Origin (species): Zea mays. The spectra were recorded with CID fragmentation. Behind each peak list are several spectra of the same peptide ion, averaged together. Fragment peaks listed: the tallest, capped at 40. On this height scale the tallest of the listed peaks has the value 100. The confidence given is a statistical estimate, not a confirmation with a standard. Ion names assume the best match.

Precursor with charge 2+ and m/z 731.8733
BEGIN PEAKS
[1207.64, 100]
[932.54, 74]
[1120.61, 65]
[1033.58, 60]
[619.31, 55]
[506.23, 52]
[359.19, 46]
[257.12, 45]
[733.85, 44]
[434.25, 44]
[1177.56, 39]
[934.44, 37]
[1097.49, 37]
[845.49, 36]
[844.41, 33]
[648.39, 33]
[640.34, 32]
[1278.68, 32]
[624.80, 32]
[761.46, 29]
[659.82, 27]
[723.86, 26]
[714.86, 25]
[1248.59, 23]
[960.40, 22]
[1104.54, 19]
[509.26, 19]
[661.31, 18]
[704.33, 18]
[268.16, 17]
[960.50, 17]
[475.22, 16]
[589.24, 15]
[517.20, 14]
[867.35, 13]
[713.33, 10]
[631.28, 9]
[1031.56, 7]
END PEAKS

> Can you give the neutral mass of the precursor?
From (m/z − 1.00728) × 2 we get 1461.732 Da.

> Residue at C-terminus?
Residue: arginine (R).

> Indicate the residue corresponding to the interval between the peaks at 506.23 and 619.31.
Subtraction gives 113.08, which matches the residue mass of leucine or isoleucine (L/I) (113.08).

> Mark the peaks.
b3-18 = 268.16, y3 = 359.19, y4 = 506.23, y5 = 619.31, y11^2 = 624.80, b7-18 = 713.33, b8 = 844.41, y7 = 845.49, y8 = 960.50, b10 = 1104.54, y10 = 1177.56, y11 = 1248.59

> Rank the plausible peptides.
{"ITAGC[Carbamidomethyl]DILLM[Oxidation]PSR": "99%"}

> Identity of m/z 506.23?
That's y4 at m/z 506.23, in other words the last 4 residues (MPSR), charge 1+.

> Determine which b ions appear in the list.
b8 and b10.

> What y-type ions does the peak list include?
y3, y4, y5, y7, y8, y10 and y11.